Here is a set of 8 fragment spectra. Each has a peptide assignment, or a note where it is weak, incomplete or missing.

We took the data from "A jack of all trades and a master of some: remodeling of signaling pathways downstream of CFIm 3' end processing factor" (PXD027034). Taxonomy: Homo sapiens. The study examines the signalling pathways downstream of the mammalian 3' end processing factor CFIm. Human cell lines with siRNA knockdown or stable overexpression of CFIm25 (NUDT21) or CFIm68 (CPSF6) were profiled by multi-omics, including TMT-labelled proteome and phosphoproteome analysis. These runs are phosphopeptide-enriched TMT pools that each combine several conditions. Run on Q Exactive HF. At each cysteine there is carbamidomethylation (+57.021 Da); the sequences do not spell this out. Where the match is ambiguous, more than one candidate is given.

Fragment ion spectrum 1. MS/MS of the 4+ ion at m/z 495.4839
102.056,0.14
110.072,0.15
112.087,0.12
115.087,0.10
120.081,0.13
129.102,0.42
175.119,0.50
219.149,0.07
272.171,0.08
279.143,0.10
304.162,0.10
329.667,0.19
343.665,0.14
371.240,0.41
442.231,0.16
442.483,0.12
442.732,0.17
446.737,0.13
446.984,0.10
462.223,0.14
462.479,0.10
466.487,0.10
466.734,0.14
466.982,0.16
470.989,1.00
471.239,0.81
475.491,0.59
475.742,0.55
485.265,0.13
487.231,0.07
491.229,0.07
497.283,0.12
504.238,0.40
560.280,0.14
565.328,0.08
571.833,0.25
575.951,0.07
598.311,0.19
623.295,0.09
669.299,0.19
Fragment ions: nothing assigned
Candidate peptides: no reliable match

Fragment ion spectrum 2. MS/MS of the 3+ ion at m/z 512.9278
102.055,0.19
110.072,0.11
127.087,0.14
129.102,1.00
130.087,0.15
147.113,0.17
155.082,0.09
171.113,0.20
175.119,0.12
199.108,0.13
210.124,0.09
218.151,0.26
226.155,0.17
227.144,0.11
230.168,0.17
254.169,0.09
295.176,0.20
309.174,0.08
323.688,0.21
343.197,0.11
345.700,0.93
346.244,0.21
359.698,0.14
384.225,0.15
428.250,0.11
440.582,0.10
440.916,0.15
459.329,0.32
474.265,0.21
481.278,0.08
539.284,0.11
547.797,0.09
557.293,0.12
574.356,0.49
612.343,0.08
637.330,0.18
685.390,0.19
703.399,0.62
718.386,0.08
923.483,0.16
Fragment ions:
147.113 y1
218.151 y2
346.244 y3
459.329 y4
230.168 y4++
574.356 y5
703.399 y6
199.108 b2
384.225 b4
481.278 b5
129.102 y1-H2O
130.087 y1-NH3
685.390 y6-H2O
343.197 y6-H2O++
637.330 b7-H3PO4
171.113 a2
127.087 internal GP-CO
155.082 internal GP
226.155 internal PK
428.250 internal DIKA
102.055 imm(E)
Candidate peptides:
1. TPKGPS(+79.97)SVEDIKAK, probability 60%
2. TPKGPSS(+79.97)VEDIKAK, probability 40%

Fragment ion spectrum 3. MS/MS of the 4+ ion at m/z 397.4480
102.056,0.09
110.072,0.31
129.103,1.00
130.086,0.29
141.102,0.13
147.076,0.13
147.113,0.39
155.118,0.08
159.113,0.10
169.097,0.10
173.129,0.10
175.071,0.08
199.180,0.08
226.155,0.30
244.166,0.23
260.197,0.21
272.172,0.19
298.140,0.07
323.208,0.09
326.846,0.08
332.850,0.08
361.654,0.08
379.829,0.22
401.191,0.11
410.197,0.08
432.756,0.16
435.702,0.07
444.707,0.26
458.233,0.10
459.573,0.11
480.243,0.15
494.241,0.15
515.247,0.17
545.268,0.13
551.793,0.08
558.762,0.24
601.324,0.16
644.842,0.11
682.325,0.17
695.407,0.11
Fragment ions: nothing assigned
Candidate peptides: unknown

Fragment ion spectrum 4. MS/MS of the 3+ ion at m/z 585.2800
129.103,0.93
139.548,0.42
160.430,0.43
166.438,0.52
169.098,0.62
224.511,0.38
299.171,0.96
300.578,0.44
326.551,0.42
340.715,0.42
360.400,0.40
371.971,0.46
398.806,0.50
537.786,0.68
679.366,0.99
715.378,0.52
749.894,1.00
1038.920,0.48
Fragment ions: nothing assigned
Candidate peptides: none found

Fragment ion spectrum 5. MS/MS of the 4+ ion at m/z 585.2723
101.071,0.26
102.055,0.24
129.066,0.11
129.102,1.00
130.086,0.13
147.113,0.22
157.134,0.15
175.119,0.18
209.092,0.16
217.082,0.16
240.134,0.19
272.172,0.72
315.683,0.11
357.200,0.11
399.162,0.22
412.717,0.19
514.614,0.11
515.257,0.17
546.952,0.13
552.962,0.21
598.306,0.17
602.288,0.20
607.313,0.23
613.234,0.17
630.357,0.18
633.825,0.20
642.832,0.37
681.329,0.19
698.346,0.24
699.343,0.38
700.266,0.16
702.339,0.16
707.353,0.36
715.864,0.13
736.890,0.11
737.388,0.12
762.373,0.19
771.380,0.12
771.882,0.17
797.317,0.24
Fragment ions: nothing assigned
Candidate peptides: unknown

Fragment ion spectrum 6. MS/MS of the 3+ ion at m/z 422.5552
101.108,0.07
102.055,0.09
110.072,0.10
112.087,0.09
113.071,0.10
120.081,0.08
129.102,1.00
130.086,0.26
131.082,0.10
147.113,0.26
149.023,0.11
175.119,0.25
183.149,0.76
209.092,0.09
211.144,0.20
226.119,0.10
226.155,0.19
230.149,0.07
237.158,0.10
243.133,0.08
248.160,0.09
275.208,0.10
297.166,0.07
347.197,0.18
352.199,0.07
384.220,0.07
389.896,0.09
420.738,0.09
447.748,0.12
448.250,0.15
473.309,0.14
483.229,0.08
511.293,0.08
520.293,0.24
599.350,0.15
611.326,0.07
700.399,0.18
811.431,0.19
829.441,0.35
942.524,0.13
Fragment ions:
147.113 y1
248.160 y2
473.309 y4
237.158 y4++
226.155 b2
129.102 y1-H2O
130.086 y1-NH3
230.149 y2-H2O
599.350 y6-H3PO4
700.399 y7-H3PO4
829.441 y8-H3PO4
942.524 y9-H3PO4
520.293 y10-H3PO4++
511.293 b10-H3PO4++
101.108 a1
389.896 p-H3PO4+++
102.055 imm(E)
Candidate peptides:
1. KPIETGS(+79.97)PKTK, probability 98%

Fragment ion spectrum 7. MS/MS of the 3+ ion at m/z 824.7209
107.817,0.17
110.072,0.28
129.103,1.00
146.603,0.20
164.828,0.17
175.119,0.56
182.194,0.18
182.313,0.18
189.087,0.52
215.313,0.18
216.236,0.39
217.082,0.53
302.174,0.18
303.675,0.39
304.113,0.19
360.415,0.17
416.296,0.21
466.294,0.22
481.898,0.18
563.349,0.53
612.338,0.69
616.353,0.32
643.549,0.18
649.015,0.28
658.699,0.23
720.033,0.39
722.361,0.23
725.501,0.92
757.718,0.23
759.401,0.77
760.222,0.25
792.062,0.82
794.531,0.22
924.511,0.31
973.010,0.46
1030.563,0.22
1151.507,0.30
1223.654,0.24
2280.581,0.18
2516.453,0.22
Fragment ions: nothing assigned
Candidate peptides: unassigned

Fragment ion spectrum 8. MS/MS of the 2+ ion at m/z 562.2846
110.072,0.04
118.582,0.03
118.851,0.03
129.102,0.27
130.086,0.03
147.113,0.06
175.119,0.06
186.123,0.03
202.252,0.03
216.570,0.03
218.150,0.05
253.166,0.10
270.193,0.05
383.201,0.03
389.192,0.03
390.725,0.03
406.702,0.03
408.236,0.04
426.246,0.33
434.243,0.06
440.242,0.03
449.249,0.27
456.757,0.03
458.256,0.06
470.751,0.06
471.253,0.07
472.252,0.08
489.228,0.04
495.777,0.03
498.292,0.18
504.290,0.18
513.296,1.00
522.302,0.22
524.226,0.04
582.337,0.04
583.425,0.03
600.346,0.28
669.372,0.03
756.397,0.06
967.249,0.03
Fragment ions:
147.113 y1
218.150 y2
600.346 y5
270.193 b2
524.226 b4
389.192 b6++
489.228 b8++
129.102 y1-H2O
130.086 y1-NH3
582.337 y5-H2O
669.372 y6-H3PO4
756.397 y7-H3PO4
456.757 y8-H3PO4++
253.166 b2-NH3
426.246 b4-H3PO4
440.242 b8-H3PO4++
513.296 p-H3PO4++
383.201 internal PRE
Candidate peptides:
1. IRSS(+79.97)PREAK, probability 95%